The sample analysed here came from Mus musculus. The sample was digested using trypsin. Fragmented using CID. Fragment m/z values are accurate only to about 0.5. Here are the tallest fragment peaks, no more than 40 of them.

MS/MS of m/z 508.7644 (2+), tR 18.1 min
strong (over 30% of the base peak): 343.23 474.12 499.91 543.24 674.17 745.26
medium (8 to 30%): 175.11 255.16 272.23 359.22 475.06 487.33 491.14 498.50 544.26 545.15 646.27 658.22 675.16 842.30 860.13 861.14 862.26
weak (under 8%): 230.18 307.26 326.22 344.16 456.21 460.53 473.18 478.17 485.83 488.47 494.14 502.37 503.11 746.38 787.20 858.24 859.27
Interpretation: [+229.1629]-EDAEAPR (firm, 99%)
PTMs: a TMT 6/10/11-plex tag on the N-terminus | Theoretical neutral mass: 1015.5137 Da | Precursor error: +0.5 ppm | Intensity explained: 78% | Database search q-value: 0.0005 | Organism: Mus musculus | Neutral mass: 1015.514 Da
Matched peaks:
mz,ion
175.11,y1
272.23,y2 or y5^2
326.22,y3-NH3
343.23,y3
359.22,b1
456.21,b2-H2O
474.12,b2
475.06,b2+i
499.91,prec-H2O^2
543.24,y5
544.26,y5+i
545.15,b3
646.27,a4
658.22,y6
674.17,b4
675.16,b4+i
745.26,b5
746.38,b5+i
842.30,b6